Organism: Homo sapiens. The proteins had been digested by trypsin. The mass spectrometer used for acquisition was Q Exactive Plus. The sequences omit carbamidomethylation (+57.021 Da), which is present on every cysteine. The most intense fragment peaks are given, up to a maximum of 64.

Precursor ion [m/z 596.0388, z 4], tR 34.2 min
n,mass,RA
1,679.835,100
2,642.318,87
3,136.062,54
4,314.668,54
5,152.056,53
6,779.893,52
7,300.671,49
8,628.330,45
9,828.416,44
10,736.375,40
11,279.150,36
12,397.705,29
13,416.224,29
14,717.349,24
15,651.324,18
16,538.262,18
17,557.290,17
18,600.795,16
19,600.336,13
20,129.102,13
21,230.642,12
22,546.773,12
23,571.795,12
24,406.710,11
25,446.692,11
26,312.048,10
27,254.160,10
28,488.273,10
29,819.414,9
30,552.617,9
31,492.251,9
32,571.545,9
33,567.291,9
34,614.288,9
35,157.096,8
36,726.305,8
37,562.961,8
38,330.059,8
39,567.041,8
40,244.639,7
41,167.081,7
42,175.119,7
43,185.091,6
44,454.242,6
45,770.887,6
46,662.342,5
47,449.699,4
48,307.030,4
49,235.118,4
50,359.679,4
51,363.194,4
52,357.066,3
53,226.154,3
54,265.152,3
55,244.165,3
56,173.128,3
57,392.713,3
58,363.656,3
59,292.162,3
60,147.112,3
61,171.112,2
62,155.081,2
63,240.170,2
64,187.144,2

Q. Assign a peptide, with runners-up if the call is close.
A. PRPHS(ph)APSLGTSSLRDPEPSGR
Confidence: 99%

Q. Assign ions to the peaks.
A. y1 at 175.119, y4 at 416.224, y6 at 642.318, y10^2 at 557.290, y11^2 at 600.795, y12^2 at 651.324, y13^2 at 679.835, y14^2 at 736.375, y15^2 at 779.893, y16^2 at 828.416, y16^3 at 552.617, b2 at 254.160, b4 at 488.273, b4^2 at 244.639, b6 at 726.305, b6^2 at 363.656, y15-H2O^2 at 770.887, y16-H2O^2 at 819.414, b5-H3PO4^2 at 279.150, b6-H3PO4 at 628.330, b6-H3PO4^2 at 314.668, b7-H3PO4^2 at 363.194, b8-H3PO4^2 at 406.710, b8-H2O^2 at 446.692, p-H3PO4^4 at 571.545, int. PS-CO at 157.096, int. PS-H2O at 167.081, int. LG at 171.112, int. PS at 185.091, int. PH at 235.118, p-H3PO4^4+i at 571.795

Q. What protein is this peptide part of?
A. Migration and invasion-inhibitory protein (MIIP, Q5JXC2), residues 109 to 130.